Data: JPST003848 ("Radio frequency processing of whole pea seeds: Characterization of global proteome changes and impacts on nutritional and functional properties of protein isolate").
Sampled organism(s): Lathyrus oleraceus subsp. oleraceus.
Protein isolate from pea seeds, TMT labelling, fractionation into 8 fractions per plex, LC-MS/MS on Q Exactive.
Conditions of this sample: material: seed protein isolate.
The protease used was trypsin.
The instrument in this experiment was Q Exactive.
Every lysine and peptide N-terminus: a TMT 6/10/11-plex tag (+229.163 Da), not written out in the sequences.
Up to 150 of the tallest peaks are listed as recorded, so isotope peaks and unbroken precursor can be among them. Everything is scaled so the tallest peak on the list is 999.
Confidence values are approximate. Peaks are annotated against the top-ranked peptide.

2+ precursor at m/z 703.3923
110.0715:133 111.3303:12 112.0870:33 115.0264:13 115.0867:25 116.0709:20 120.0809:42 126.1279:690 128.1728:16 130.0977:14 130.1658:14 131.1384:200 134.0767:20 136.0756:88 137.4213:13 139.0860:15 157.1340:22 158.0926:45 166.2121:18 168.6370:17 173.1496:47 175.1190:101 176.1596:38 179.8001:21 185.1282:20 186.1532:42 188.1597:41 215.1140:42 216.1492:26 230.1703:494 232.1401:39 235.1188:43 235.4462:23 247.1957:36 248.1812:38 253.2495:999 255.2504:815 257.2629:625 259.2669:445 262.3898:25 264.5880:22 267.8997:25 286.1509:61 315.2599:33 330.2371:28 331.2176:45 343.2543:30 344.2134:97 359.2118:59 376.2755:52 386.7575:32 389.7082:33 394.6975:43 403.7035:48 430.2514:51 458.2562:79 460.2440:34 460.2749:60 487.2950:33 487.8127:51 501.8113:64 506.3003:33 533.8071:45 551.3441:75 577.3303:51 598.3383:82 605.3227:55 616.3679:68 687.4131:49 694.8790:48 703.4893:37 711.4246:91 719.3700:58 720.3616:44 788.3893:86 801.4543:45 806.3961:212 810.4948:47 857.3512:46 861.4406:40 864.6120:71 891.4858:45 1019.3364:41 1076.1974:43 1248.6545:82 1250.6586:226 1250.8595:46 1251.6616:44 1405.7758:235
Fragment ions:
mz,ion
175.1190,y1 +R
232.1401,y2 +G
487.2950,y5 +AIA
687.4131,y7 +SI
801.4543,y8 +N
344.2134,b1 +N
458.2562,b2 +N
605.3227,b3 +F
719.3700,b4 +N
806.3961,b5 +S
158.0926,y1-NH3
215.1140,y2-NH3
286.1509,y3-NH3
788.3893,b5-H2O
577.3303,a3
694.8790,prec-NH3 2+
1405.7758,prec
112.0870,Imm-R-NH3
120.0809,Imm-F
230.1703,cleaved tag
126.1279,reporter
131.1384,reporter
Candidates, best first:
1. NNFNSIAIAGR [99%]
Calculated mass: 1404.7677 Da; Mass error: +1.7 ppm; Bond coverage: 8 of 10; From protein: Saccharopine dehydrogenase NADP binding domain-containing protein (KIW84_011783, A0A9D5BFY4); Protein positions: 42-52